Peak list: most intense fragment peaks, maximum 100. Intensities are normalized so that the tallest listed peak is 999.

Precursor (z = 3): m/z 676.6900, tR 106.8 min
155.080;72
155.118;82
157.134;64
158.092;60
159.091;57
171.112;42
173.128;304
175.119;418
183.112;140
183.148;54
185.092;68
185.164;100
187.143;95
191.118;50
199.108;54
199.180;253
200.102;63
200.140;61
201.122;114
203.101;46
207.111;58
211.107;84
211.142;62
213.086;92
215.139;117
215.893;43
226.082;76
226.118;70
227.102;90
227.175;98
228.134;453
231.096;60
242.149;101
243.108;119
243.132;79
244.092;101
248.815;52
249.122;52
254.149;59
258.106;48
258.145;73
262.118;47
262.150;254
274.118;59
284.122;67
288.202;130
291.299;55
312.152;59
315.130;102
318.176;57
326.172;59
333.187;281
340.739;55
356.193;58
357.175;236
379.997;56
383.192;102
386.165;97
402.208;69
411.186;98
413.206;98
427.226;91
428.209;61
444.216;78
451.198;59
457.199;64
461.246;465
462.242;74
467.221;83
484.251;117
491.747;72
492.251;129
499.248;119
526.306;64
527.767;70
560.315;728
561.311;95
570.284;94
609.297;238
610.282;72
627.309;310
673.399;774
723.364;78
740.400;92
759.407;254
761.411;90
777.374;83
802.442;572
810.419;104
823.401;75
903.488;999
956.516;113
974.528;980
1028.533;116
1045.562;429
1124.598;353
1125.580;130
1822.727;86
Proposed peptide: LNEAAAGLNQAATELVQASR via the M+1 peak
Confidence: 90%
Chemical formula: C84H143N27O31 | Matched intensity: 65% | Backbone bonds with an ion: 17 of 19 | Protein's organism: Homo sapiens | Observed mass: 2027.048 Da (M+1 peak) | Order not shown by the fragments: L1-N2, N9-Q10
Matched peaks: y1 at 175.119 | y2 at 262.150 | y3 at 333.187 | y4 at 461.246 | y5 at 560.315 | y6 at 673.399 | y7 at 802.442 | y8 at 903.488 | y9 at 974.528 | y10 at 1045.562 | b2 at 228.134 | b3 at 357.175 | b4 at 428.209 | b5 at 499.248 | b6 at 570.284 | b7 at 627.309 | b8 at 740.400 | y1-NH3 at 158.092 | y4-NH3 at 444.216 | y9-H2O at 956.516 | y10-NH3 at 1028.533 | b2-NH3 at 211.107 | b4-NH3 at 411.186 | b7-H2O at 609.297 | b7-NH3 at 610.282 | b8-NH3 at 723.364 | a2 at 200.140 | internal GL at 171.112 | internal QA at 200.102 | internal TE-CO at 203.101 | internal TE-H2O at 213.086 | internal EL-CO at 215.139 | internal NE-H2O at 226.082 | internal TE at 231.096 | internal AGL at 242.149 | internal NQ at 243.108 | internal EL at 243.132 | internal NE at 244.092 | internal NEA at 315.130 | internal LNQ at 356.193 | internal NEAA at 386.165 | internal LNQA at 427.226

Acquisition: Sample organism: Homo sapiens. Experimental condition: material: monocyte culture supernatant (secretome); method: SDS-PAGE in-gel digest, nanoLC-MS/MS Q Exactive HCD, label-free. Proteins were digested with trypsin. Fragmented by HCD.